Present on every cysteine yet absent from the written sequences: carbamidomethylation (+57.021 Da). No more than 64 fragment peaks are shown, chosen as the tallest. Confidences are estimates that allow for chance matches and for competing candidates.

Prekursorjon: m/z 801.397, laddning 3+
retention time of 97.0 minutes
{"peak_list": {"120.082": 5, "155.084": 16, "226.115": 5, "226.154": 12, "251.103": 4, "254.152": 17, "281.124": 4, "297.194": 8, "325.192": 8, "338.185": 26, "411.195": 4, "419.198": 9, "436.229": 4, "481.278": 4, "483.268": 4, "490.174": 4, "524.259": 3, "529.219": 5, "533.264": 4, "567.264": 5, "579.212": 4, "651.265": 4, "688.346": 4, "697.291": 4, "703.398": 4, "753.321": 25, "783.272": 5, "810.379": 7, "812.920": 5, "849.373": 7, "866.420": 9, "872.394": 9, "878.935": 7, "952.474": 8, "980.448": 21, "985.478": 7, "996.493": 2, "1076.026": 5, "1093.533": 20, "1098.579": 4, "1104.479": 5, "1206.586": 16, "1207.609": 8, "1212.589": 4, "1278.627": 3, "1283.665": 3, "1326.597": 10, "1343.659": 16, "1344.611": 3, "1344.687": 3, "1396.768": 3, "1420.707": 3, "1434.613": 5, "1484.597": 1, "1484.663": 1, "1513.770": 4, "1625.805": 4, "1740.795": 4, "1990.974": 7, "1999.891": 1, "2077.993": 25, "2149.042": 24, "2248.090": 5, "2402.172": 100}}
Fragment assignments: [(2402.172, "precursor"), (338.185, "y2"), (753.321, "y6"), (2077.993, "y18"), (2149.042, "y19"), (980.448, "y8"), (1093.533, "y9"), (254.152, "b3"), (155.084, "b2"), (1343.659, "y11"), (226.154, "a3"), (872.394, "b9-NH3"), (866.420, "y7"), (325.192, "b4"), (952.474, "y16++"), (297.194, "a4"), (849.373, "y7-NH3"), (878.935, "y15++"), (1990.974, "y17"), (120.082, "imm. F"), (567.264, "y4"), (812.920, "y14-NH3++"), (2248.090, "y20"), (436.229, "int(QGLH)"), (1513.770, "y13")]
Shortlist:
  GPVASSFDQGLHIINIGENDYR, 0.99
PTMs: none
Calculated monoisotopic mass: 2401.1662 Da
Share of listed intensity explained: 69%
Bond coverage: 14 of 21
Neutral mass: 2401.169 Da

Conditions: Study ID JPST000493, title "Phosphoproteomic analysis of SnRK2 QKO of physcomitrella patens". The study looks for phosphoproteins that act downstream of SnRK2 protein kinases in abscisic acid (ABA) signalling in the moss Physcomitrella patens. Phosphoproteomes of a SnRK2 quadruple knockout mutant were measured by label-free LC-MS/MS, presumably alongside wild type. Sample conditions: organism: Physcomitrella patens. For digestion, trypsin was used. The spectra were recorded on TripleTOF 5600.